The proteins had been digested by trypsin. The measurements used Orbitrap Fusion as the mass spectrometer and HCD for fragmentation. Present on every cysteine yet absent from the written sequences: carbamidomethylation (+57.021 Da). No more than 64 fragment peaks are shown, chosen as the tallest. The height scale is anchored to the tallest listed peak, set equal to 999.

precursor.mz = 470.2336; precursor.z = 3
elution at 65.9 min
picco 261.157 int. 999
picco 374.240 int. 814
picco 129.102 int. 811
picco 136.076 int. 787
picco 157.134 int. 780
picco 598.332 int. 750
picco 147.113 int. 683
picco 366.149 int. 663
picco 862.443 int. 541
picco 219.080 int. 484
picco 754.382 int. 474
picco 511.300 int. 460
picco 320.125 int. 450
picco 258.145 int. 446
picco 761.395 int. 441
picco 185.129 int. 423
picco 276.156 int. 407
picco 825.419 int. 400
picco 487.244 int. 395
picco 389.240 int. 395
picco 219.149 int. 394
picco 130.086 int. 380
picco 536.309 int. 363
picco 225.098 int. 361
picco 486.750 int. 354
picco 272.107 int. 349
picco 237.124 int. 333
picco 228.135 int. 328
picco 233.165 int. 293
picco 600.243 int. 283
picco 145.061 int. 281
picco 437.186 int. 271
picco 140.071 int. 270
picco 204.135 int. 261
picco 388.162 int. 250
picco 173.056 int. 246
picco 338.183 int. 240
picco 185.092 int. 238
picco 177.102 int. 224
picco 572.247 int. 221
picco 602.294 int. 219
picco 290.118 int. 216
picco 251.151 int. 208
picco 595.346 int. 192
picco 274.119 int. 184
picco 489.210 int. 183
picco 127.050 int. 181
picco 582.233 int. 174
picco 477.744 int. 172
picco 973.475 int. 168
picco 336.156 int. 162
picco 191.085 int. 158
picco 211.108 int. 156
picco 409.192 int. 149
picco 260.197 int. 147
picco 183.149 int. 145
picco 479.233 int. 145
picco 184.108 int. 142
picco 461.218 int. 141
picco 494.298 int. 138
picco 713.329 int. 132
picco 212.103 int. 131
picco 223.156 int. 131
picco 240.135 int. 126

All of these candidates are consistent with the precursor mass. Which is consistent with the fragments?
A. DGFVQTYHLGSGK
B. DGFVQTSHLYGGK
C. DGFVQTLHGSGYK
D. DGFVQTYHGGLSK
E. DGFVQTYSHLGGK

Answer: E
Matched ions (b and y): 7 for A, 7 for B, 5 for C, 6 for D and 10 for E.

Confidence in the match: 99%
Interpreted peaks: 129.102 is y1-H2O, 130.086 is y1-NH3, 136.076 is Imm-Y, 145.061 is a2, 147.113 is y1, 173.056 is b2, 204.135 is y2, 228.135 is internal-LGG, 261.157 is y3, 320.125 is b3, 338.183 is internal-SHL, 374.240 is y4, 388.162 is internal-YSH, 486.750 is y9-H2O 2+, 487.244 is y9-NH3 2+, 489.210 is internal-TYSH, 511.300 is y5, 598.332 is y6, 761.395 is y7, 862.443 is y8, 973.475 is y9-NH3
Probably co-isolated: IASMFIEK, 2+, precursor 469.75. Ions: 185.129 is b2, 276.156 is y2, 389.240 is y3, 536.309 is y4, 754.382 is y6, 825.419 is y7